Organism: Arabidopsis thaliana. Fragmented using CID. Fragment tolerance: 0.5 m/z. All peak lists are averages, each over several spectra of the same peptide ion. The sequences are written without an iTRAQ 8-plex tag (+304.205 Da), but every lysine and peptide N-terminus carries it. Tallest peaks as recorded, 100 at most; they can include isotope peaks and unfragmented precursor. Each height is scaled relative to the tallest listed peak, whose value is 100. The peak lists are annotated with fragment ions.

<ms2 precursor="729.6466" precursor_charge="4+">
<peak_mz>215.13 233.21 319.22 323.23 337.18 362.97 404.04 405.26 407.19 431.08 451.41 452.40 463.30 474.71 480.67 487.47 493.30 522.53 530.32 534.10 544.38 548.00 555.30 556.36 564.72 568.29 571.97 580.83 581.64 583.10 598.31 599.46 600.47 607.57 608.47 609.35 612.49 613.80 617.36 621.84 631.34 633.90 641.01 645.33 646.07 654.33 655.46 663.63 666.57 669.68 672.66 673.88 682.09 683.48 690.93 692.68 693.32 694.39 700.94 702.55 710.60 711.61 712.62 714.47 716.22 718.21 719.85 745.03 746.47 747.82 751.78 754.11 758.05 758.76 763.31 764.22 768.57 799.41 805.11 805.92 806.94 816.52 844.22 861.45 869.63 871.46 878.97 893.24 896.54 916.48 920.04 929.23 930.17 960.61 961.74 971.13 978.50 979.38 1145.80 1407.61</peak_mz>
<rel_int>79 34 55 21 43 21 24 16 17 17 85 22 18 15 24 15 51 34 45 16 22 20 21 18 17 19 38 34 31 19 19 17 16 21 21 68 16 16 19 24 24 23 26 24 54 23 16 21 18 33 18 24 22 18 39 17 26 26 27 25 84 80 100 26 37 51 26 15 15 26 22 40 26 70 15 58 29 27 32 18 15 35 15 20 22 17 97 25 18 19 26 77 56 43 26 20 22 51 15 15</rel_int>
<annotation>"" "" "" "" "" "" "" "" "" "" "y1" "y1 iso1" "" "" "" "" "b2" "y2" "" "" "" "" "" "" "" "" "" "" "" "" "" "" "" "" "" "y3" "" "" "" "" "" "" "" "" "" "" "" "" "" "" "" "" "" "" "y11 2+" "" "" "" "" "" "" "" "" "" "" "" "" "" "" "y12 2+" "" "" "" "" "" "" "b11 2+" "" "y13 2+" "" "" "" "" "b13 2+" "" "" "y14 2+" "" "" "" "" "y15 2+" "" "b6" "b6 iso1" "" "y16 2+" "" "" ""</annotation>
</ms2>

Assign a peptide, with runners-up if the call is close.
GMPQIEVTFDIDANGITTVSAK (confident)